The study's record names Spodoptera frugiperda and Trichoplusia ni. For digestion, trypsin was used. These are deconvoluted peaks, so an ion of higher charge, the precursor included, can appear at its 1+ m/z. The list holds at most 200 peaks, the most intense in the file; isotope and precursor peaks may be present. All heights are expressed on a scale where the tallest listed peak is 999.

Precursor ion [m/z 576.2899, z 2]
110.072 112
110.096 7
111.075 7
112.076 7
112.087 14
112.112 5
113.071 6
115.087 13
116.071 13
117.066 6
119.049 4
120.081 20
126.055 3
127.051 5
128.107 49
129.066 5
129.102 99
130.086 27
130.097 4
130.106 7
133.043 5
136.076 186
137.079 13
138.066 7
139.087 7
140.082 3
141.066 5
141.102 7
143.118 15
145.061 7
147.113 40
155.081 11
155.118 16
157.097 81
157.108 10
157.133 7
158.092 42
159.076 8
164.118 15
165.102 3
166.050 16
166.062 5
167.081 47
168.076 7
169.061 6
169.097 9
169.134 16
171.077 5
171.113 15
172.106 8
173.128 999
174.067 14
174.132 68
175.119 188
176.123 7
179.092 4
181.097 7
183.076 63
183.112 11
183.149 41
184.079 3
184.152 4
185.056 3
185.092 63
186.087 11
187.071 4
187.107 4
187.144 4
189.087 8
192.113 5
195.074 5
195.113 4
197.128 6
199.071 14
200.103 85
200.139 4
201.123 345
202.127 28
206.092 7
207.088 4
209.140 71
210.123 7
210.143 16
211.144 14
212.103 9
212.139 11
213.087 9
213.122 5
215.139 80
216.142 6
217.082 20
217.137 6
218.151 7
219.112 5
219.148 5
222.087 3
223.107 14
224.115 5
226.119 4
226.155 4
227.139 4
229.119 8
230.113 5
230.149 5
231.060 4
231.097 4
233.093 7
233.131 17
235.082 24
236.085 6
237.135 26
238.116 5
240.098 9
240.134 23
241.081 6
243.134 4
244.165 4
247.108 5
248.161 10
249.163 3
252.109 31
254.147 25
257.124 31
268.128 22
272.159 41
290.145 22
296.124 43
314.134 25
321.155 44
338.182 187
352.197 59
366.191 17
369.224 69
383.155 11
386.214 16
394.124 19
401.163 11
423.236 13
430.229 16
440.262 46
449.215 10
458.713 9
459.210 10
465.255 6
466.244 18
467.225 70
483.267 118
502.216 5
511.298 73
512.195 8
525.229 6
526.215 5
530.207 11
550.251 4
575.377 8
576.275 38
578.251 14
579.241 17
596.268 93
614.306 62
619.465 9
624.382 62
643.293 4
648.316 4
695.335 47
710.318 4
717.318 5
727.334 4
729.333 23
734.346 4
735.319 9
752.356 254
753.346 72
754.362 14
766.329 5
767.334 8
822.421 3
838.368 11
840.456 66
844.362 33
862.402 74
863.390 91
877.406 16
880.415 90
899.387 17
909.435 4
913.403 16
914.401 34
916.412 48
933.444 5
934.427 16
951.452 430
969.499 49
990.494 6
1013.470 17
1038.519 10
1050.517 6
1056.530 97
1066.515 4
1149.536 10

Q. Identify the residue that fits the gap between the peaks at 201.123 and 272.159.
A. A residue mass of 71.037, that of alanine (A), matches the observed gap of 71.036.

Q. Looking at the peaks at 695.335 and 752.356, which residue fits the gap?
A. That is a gap of 57.021, so it matches glycine (G) (residue mass 57.021).

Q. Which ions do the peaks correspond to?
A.
ion	m/z
y1	175.119
y2	338.182
y3	467.225
y4	596.268
y5	695.335
y6	752.356
y7	880.415
y8	951.452
y9	1050.517
b2	201.123
b3	272.159
y1-H2O	157.108
y1-NH3	158.092
y2-NH3	321.155
y3-H2O	449.215
y4-H2O	578.251
y4-NH3	579.241
y6-H2O	734.346
y7-H2O	862.402
y7-NH3	863.390
y8-H2O	933.444
y8-NH3	934.427
b2-H2O	183.112
b3-H2O	254.147
a2	173.128
a3	244.165
GV-CO internal	129.102
VA-CO internal	143.118
GV internal	157.097
VA internal	171.113
AQ-CO internal	172.106
QG internal	186.087
AQ internal	200.103
VE internal	229.119
AQG internal	257.124
imm(R-NH3)	112.087
imm(Y)	136.076
GV-CO internal+i	130.106
imm(Y)+i	137.079
a2+i	174.132
y1+i	176.123
b2+i	202.127

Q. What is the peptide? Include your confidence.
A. TVAQGVEEYR 99%

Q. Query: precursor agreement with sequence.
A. Using the theoretical m/z of 576.2882, one obtains an error of +2.9 ppm.

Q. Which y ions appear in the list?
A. y1, y2, y3, y4, y5, y6, y7, y8 and y9.

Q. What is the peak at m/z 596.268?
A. The peak at m/z 596.268 is the ion y4, which here means the last 4 residues (EEYR), charge 1+.

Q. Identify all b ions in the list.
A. b2 and b3.